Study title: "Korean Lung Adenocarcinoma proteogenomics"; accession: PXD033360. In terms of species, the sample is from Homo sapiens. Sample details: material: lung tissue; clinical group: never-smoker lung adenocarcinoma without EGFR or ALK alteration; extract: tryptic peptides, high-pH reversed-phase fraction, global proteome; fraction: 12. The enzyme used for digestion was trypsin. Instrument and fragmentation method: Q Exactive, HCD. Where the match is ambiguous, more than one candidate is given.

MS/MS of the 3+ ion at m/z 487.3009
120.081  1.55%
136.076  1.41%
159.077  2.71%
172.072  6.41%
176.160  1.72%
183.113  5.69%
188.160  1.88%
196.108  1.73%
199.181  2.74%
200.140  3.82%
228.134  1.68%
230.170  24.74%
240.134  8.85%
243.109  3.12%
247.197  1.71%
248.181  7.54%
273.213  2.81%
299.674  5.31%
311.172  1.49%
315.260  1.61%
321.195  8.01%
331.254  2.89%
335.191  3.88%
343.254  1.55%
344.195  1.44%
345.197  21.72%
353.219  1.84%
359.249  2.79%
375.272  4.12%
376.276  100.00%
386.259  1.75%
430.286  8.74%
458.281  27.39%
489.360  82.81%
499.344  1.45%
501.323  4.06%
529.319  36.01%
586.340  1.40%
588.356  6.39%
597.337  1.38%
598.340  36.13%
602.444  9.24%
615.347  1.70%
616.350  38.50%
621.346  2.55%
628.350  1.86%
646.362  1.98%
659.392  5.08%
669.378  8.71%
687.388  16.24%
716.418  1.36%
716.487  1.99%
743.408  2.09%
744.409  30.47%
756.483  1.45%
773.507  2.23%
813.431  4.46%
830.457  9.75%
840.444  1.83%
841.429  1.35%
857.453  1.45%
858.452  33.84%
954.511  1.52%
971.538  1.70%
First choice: [+229.1629]-DLASAGNLLK[+229.1629] (99%)
PTMs: a TMT 6/10/11-plex tag on the N-terminus and a TMT 6/10/11-plex tag on K10 | Error: -0.2 ppm | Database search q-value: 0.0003 | Protein's organism: Homo sapiens | Neutral mass: 1458.881 Da
Peak annotations:
376.276	y1
489.360	y2
616.350	b4
598.340	b4-H2O
529.319	b3
858.452	b7
744.409	b6
458.281	b2
230.170	whole tag
345.197	b1
687.388	b5
830.457	a7
602.444	y3
430.286	a2
669.378	b5-H2O
172.072	GN internal
588.356	a4
659.392	a5
501.323	a3
200.140	NL-CO internal
243.109	AGN internal
359.249	y1-NH3
159.077	AS internal
773.507	y5
716.487	y4
840.444	b7-H2O
971.538	b8
228.134	NL internal
954.511	b8-NH3
756.483	y5-NH3
716.418	a6
841.429	b7-NH3